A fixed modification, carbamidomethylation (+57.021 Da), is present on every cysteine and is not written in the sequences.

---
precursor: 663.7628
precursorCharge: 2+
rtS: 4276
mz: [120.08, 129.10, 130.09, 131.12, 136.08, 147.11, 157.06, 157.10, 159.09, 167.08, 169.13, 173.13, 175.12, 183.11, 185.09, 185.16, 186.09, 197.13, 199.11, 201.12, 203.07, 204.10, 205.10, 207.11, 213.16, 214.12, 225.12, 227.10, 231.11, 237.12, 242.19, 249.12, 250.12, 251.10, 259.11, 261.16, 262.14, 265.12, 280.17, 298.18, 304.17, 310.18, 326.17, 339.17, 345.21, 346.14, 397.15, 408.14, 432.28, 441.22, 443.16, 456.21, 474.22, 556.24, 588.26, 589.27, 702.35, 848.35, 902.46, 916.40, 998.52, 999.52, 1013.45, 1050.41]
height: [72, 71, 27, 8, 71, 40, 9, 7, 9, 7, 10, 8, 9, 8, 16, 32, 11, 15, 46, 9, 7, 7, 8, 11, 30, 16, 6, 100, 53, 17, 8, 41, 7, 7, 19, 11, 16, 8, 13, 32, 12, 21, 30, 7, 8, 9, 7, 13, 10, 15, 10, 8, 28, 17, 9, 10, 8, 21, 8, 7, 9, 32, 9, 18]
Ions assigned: imm F = 120.08; imm Y = 136.08; y(1)-H2O = 129.10; a(2) = 249.12; y(1) = 147.11; y(1)-NH3 = 130.09; y(6) = 848.35; y(2) = 310.18; b(2)-H2O = 259.11; y(8) = 1050.41; y(4) = 556.24; y(3) = 441.22; internal DYE = 408.14; b(3)-H2O = 346.14
Candidates, best first:
  EFSDYEDMYK: 0.99
Chemical formula: C59H79N11O22S | Theoretical neutral mass: 1325.5122 Da | Intensity explained: 37% | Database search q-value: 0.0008 | Observed mass: 1325.511 Da | Residues the ladder does not order: E1-F2, S3-D4, Y5-E6

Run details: The sample: organism: Clostridium kluyveri-dominated enrichment culture; material: cell pellet; medium: mineral medium. The enzyme used for digestion was trypsin. MS instrument: Q Exactive | fragmentation: HCD.